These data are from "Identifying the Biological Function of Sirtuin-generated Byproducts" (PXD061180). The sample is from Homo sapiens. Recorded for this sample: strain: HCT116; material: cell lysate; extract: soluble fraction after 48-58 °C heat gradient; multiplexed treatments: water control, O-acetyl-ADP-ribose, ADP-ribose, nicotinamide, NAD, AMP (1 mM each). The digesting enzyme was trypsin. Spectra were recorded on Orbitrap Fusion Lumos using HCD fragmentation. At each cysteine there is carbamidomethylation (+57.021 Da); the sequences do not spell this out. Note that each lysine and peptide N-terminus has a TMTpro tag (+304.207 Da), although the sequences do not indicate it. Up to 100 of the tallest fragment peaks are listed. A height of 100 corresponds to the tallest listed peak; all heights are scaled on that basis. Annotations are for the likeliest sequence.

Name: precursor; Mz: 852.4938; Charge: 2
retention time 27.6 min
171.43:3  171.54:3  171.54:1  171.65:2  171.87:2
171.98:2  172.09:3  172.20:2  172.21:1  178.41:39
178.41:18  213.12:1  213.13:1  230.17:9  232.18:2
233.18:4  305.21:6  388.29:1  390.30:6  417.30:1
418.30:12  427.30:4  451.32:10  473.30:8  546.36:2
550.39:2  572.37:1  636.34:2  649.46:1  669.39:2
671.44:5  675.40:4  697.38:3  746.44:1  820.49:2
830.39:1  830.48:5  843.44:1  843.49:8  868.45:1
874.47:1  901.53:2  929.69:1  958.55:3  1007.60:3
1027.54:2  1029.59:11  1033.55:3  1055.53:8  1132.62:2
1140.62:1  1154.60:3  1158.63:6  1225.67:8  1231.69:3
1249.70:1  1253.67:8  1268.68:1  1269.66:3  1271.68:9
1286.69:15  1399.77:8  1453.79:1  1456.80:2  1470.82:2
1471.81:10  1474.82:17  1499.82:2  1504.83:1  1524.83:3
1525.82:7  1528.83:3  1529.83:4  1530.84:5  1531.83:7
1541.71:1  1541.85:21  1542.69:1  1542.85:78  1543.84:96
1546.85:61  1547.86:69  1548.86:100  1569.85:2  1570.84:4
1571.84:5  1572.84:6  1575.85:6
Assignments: 451.32: y1; 550.39: y2; 649.46: y3; 901.53: y5; 958.55: y6; 1029.59: y7; 1158.63: y8; 1286.69: y9; 418.30: b1; 546.36: b2; 675.40: b3; 746.44: b4; 1055.53: b7; 1154.60: b8; 1253.67: b9; 1140.62: y8-H2O; 1268.68: y9-H2O; 1269.66: y9-NH3; 390.30: a1; 1027.54: a7; 1225.67: a9; 843.49: p-H2O^2+; 305.21: whole tag
Best candidate: IQEAGTEVVK and a sodium ion in place of a proton (+21.982 Da), position not fixed by the fragments
Probability correct: 40%
Measured neutral mass: 1702.973 Da